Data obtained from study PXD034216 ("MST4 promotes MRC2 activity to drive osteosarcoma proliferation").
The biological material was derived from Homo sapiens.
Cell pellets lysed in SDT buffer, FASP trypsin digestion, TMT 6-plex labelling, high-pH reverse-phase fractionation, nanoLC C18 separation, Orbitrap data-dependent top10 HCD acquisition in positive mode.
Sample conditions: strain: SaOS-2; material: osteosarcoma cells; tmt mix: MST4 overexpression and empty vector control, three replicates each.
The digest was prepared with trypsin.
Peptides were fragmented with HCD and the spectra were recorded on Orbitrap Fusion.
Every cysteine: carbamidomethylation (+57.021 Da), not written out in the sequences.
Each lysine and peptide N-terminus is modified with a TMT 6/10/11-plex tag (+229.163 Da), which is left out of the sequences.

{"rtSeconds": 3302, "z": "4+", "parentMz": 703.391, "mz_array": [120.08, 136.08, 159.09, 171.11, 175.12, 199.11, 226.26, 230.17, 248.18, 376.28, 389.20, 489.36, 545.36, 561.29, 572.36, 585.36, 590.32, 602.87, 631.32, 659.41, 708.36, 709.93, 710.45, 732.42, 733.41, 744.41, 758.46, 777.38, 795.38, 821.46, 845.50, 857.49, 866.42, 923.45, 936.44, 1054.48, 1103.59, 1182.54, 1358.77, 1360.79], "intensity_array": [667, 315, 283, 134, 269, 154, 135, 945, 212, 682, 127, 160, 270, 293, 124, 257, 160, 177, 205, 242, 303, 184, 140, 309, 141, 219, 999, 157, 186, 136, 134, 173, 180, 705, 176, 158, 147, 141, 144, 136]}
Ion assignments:
376.28 → y1
545.36 → y5^2
602.87 → y6^2
659.41 → y7^2
709.93 → y8^2
758.46 → y9^2
561.29 → b3
708.36 → b4
795.38 → b5
866.42 → b6
923.45 → b7
1054.48 → b8
1182.54 → b9
777.38 → b5-H2O
171.11 → int. PT-CO
199.11 → int. PT
120.08 → imm. F
230.17 → cleaved tag
Assignment: EAMFSAGMQLPTLDEINKK
Match probability: 0.99
Modifications: only the fixed ones
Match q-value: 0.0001
Source protein: RNA polymerase-associated protein RTF1 homolog (RTF1, Q92541)
Position in protein: 457-475
Organism: Homo sapiens
Precursor neutral mass: 2809.535 Da